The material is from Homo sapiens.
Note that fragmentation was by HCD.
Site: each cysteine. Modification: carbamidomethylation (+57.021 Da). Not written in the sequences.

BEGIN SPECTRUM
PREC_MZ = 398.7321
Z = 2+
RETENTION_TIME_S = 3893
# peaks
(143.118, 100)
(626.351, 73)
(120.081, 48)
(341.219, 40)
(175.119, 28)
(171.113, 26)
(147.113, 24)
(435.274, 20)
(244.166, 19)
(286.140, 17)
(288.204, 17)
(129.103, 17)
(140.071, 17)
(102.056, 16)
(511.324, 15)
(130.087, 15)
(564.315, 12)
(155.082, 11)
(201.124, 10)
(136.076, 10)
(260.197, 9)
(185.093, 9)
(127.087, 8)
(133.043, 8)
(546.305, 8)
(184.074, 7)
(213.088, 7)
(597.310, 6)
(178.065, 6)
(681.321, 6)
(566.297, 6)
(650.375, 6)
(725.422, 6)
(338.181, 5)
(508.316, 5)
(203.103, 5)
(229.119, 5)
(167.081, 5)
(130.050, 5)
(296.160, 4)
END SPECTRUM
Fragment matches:
147.113	y1 +K
244.166	y2 +P
341.219	y3 +P
511.324	y5 +LG
626.351	y6 +D
725.422	y7 +V
171.113	b2 +AV
286.140	b3 +D
129.103	y1-H2O
130.087	y1-NH3
143.118	a2
127.087	int GP-CO
155.082	int GP
201.124	int DL-CO
229.119	int DL
Sequence: AVDLGPPK
How sure: 99%
Modifications: none; Precursor error: +0.7 ppm; Intensity explained: 58%; Bonds covered: 6 of 7; From protein: Protein Niban 2 (NIBAN2, Q96TA1); Location: 706-713; Taxon: Homo sapiens